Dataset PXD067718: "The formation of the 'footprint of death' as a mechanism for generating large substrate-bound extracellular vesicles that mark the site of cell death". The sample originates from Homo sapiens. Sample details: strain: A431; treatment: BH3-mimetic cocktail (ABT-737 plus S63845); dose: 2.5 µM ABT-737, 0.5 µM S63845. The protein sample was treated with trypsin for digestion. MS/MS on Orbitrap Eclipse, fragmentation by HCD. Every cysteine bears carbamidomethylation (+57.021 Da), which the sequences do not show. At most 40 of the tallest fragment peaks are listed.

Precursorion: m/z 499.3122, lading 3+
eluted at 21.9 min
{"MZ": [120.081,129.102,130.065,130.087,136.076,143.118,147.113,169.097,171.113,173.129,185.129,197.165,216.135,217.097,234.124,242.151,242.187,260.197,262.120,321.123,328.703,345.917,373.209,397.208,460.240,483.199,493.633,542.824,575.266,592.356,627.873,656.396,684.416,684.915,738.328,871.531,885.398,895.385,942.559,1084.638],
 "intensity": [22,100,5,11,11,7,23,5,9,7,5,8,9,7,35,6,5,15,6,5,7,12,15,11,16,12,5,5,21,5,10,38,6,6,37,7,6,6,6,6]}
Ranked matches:
1. KIAVAAASKPAVEIK	99%
PTMs: none
Formula: C68H122N18O19
Share of listed intensity explained: 50%
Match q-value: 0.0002
Protein match: Cellular retinoic acid-binding protein 2 (CRABP2, P29373)
Residues the ladder does not order: S8-K9, P10-E13
Identified fragments: y1 = 147.113 | y2 = 260.197 | y6 = 656.396 | y6++ = 328.703 | y8 = 871.531 | y9 = 942.559 | y11 = 1084.638 | y11++ = 542.824 | y12++ = 592.356 | y13++ = 627.873 | y14++ = 684.416 | b2 = 242.187 | y1-H2O = 129.102 | y1-NH3 = 130.087 | parent-NH3+++ = 493.633 | int(AVA) = 242.151 | int(PAVE) = 397.208 | y14++ M+1 = 684.915
Probable co-eluting peptide: NFYDSPEK/2 at m/z 500.22, with b2 = 262.120 | y3 = 373.209 | y4 = 460.240 | y5 = 575.266 | y6 = 738.328 | y7 = 885.398